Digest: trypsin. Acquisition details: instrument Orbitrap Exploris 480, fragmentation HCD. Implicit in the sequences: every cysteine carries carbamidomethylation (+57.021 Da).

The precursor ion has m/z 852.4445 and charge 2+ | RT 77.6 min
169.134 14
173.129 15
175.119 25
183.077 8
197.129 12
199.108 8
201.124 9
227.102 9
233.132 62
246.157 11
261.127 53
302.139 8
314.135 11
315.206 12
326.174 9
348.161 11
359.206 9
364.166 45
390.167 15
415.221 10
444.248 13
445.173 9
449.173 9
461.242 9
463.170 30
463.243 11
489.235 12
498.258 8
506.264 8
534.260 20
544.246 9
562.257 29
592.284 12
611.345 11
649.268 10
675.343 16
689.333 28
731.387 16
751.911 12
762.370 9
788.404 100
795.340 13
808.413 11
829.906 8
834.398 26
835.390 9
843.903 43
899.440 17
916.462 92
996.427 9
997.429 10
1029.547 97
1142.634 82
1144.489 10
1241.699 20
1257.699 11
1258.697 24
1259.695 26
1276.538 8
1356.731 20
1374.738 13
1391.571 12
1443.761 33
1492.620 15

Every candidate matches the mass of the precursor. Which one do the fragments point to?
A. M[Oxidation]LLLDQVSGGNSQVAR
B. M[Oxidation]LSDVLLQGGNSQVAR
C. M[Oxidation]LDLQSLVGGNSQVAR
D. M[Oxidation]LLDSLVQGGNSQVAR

B

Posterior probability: 0.99
Annotation:
788.40: y8+
1029.55: y10+
916.46: y9+
1142.63: y11+
233.13: a2+
261.13: b2+
1443.76: y14+
562.26: b5+
175.12: y1+
1356.73: y13+
534.26: a5+
1241.70: y12+
675.34: b6+
731.39: y7+
173.13: internal LS-CO
197.13: b2-CH4SO+
348.16: b3+
246.16: y2+
611.35: b6-CH4SO+
415.22: internal LSDV
544.25: b5-H2O+
445.17: b4-H2O+
201.12: internal LS
302.14: internal SDV
498.26: b5-CH4SO+